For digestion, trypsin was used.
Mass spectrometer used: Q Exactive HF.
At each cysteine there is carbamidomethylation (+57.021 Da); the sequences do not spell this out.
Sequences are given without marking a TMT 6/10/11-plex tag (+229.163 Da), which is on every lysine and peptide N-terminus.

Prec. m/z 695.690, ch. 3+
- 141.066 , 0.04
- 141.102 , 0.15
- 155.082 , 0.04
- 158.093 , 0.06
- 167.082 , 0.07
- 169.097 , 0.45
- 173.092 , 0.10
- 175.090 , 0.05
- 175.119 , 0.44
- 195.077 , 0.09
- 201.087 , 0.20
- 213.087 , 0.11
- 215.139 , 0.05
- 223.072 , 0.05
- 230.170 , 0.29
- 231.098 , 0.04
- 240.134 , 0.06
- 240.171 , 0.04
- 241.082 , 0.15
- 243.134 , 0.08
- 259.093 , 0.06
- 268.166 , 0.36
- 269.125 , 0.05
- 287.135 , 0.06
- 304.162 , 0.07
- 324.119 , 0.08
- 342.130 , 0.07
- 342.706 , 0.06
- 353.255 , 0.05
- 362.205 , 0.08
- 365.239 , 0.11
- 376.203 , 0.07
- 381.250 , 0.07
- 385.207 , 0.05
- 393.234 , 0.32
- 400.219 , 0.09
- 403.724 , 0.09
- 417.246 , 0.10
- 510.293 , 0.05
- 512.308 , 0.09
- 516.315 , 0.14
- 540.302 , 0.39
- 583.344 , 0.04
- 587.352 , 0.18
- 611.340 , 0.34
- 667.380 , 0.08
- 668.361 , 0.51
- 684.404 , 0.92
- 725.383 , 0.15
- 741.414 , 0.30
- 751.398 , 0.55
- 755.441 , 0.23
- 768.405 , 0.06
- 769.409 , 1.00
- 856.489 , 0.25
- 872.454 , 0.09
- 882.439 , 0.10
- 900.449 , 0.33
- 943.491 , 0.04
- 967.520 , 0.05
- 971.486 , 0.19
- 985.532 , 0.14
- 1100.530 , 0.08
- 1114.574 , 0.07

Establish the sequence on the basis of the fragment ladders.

The precursor, m/z 695.690 with charge state 3+, has neutral mass 2084.048 Da.

The y series is read from the C-terminus and starts from water plus a proton (19.018):
y1 175.119: +156.101 = R
y2 304.162: +129.043 = E
y3 417.246: +113.084 = L/I
y4 516.315: +99.069 = V
y5 587.352: +71.037 = A
y6 684.404: +97.052 = P
y7 755.441: +71.037 = A
y8 856.489: +101.048 = T
y9 985.532: +129.043 = E
y10 1114.574: +129.042 = E
From the last y ion up to MH+: 970.48 = residues left unassigned

b ladder from the N-terminus, baseline proton = 1.007:
b1 393.234: +392.227 = Y with the terminal +229.16
b2 540.302: +147.068 = F
b3 611.340: +71.038 = A
b4 668.361: +57.021 = G
b5 769.409: +101.048 = T
b6 900.449: +131.040 = M
b7 971.486: +71.037 = A
b8 1100.530: +129.044 = E

The peptide comes out as YFAGTMAEETAPAVLER, calculated mass 2084.045 Da. The steps do not tell L from I, so the letters chosen there are not shown by the ladders.

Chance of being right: 99%
Interpreted peaks:
int AP-CO: 141.102
int TA-H2O: 155.082
y(1)-NH3: 158.093
int AP: 169.097
int TA: 173.092
y(1): 175.119
int AE: 201.087
int ET-H2O: 213.087
int LE-CO: 215.139
tag ion: 230.170
int ET: 231.098
int APA: 240.134
int EE-H2O: 241.082
int LE: 243.134
int EE: 259.093
int PAV: 268.166
y(2)-NH3: 287.135
y(2): 304.162
y(6) 2+: 342.706
a(1): 365.239
int PAVL: 381.250
b(1): 393.234
y(3)-NH3: 400.219
y(3): 417.246
int PAVLE: 510.293
a(2): 512.308
y(4): 516.315
b(2): 540.302
a(3): 583.344
y(5): 587.352
b(3): 611.340
y(6)-NH3: 667.380
b(4): 668.361
y(6): 684.404
a(5): 741.414
b(5)-H2O: 751.398
y(7): 755.441
b(5): 769.409
y(8): 856.489
a(6): 872.454
b(6)-H2O: 882.439
b(6): 900.449
a(7): 943.491
y(9)-H2O: 967.520
b(7): 971.486
y(9): 985.532
b(8): 1100.530
y(10): 1114.574